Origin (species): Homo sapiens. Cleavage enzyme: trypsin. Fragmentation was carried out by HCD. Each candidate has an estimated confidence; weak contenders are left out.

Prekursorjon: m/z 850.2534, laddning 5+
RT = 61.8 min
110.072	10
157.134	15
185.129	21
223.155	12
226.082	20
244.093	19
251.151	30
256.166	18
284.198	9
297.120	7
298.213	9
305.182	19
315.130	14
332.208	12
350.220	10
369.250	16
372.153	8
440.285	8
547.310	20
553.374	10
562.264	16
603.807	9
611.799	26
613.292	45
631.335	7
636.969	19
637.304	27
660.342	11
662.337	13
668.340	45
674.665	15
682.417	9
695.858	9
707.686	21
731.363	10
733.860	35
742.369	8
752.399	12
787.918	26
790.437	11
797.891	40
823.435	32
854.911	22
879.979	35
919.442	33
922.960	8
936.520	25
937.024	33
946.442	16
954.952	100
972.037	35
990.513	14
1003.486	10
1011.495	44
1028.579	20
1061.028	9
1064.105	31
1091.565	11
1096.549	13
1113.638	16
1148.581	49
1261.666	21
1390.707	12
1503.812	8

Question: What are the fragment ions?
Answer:
305.182 → y3
547.310 → y5
662.337 → y6
790.437 → y7
990.513 → y9
1091.565 → y10
1148.581 → y11
1261.666 → y12
631.335 → y12 2+
1390.707 → y13
695.858 → y13 2+
752.399 → y14 2+
787.918 → y15 2+
823.435 → y16 2+
879.979 → y17 2+
936.520 → y18 2+
972.037 → y19 2+
1028.579 → y20 2+
1064.105 → y21 2+
1113.638 → y22 2+
251.151 → b2
350.220 → b3
562.264 → b10 2+
611.799 → b11 2+
668.340 → b12 2+
733.860 → b13 2+
797.891 → b14 2+
854.911 → b15 2+
919.442 → b16 2+
613.292 → b16 3+
954.952 → b17 2+
636.969 → b17 3+
1011.495 → b18 2+
674.665 → b18 3+
1061.028 → b19 2+
707.686 → b19 3+
1096.549 → b20 2+
731.363 → b20 3+
332.208 → b3-H2O
946.442 → b17-NH3 2+
223.155 → a2
157.134 → int AL-CO
185.129 → int AL
226.082 → int NE-H2O
244.093 → int NE
256.166 → int ALA
284.198 → int ALV
297.120 → int NEA-H2O
298.213 → int LAL
315.130 → int NEA
369.250 → int ALAL
372.153 → int QNE
110.072 → immonium H
637.304 → b17 3+ M+1
937.024 → y18 2+ M+1

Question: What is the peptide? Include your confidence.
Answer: HLVTM(ox)ATSEHVIMQNEALVALALIAALELGTAEKDLESAK
Probability: 99%

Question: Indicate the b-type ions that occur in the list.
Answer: b2, b3, b10, b11, b12, b13, b14, b15, b16, b17, b18, b19 and b20.

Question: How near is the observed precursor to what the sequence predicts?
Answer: Calc. m/z 850.2519, error +1.8 ppm.